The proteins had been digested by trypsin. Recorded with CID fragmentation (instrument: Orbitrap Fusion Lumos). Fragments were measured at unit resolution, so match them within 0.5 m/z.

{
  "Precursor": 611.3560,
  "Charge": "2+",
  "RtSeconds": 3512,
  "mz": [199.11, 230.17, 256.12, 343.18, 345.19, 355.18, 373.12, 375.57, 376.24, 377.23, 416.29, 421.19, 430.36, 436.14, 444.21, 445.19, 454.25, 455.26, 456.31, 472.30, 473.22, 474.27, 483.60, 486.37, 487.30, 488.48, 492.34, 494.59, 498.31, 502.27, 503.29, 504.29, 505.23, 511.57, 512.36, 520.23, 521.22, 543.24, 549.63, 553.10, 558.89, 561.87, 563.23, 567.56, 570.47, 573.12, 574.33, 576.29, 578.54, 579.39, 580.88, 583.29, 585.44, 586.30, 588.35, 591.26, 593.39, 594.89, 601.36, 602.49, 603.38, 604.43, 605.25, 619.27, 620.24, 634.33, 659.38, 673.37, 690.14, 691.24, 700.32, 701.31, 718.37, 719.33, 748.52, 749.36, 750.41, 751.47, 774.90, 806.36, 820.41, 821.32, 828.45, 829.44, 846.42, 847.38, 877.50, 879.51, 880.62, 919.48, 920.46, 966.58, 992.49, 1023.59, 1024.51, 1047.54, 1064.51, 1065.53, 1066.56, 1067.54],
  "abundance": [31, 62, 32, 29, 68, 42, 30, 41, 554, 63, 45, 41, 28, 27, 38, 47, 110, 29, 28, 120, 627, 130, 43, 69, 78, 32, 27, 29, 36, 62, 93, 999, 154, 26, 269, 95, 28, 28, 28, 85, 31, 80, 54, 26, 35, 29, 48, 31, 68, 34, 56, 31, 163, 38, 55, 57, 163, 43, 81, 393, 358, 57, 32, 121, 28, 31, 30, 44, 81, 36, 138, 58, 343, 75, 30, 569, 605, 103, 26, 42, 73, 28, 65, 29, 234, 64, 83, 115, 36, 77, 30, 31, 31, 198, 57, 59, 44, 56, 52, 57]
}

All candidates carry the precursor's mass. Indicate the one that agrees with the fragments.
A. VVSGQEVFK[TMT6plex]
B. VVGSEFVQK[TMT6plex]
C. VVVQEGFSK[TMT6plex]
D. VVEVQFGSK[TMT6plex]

Answer: B, VVGSEFVQK[TMT6plex]. b and y ions matched to peaks: 9 for A, 18 for B, 6 for C and 7 for D.

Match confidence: very high, 99%
Annotated peaks: b(2) 199.11; b(3) 256.12; b(4) 343.18; y(1) 376.24; y(1)+i 377.23; b(5)-H2O 454.25; b(5)-H2O+i 455.26; b(5) 472.30; y(2)-NH3 487.30; y(2)-NH3+i 488.48; y(7)-H2O^2 503.29; y(2) 504.29; y(2)+i 505.23; y(7)^2 512.36; y(3)-H2O 585.44; b(6)-H2O 601.36; precursor-H2O^2 602.49; b(6) 619.27; b(6)+i 620.24; b(7)-H2O 700.32; b(7)-H2O+i 701.31; b(7) 718.37; b(7)+i 719.33; y(4) 750.41; y(4)+i 751.47; b(8)-H2O 828.45; b(8) 846.42; b(8)+i 847.38; y(5) 879.51; y(5)+i 880.62; y(6) 966.58; y(7) 1023.59; y(7)+i 1024.51